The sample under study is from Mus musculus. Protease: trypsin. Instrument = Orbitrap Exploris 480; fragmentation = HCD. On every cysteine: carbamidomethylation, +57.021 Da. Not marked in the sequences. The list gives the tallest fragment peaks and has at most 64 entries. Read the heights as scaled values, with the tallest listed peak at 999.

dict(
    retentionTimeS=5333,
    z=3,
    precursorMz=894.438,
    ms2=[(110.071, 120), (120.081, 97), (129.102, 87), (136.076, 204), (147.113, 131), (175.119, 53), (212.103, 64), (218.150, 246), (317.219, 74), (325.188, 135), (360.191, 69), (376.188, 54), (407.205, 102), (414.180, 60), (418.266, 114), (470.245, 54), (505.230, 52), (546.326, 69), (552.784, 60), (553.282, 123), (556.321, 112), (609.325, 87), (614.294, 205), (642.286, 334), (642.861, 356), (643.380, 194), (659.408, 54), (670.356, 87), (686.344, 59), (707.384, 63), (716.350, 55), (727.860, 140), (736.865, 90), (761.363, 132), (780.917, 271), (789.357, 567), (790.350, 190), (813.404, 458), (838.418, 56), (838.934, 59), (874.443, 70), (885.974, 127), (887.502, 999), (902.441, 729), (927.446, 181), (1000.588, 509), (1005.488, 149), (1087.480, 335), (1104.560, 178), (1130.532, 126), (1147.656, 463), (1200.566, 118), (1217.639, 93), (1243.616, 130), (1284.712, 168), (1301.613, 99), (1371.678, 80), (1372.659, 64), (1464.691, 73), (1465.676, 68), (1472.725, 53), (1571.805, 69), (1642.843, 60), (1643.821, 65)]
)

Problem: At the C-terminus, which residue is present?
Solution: The residue is arginine (R).

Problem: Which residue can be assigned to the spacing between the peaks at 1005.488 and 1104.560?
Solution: The difference is 99.072, which corresponds to valine (V), residue mass 99.068.

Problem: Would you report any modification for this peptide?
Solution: None to report.

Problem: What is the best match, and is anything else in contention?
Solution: NPIYSITTDVLYTICNPCGPVQR
Reliability: 0.99

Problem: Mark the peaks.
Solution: 136.076 imm Y, 175.119 y1, 212.103 b2, 325.188 b3, 407.205 y7(2+), 414.180 int. CGPV, 470.245 b4-H2O, 556.321 y5, 670.356 b6-H2O, 716.350 y6, 813.404 y7, 927.446 y8, 1005.488 b9, 1087.480 y9, 1104.560 b10, 1200.566 y10, 1217.639 b11, 1301.613 y11

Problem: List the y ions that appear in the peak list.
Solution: y1, y5, y6, y7, y8, y9, y10 and y11.

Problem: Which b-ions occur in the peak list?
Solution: b2, b3, b9, b10 and b11.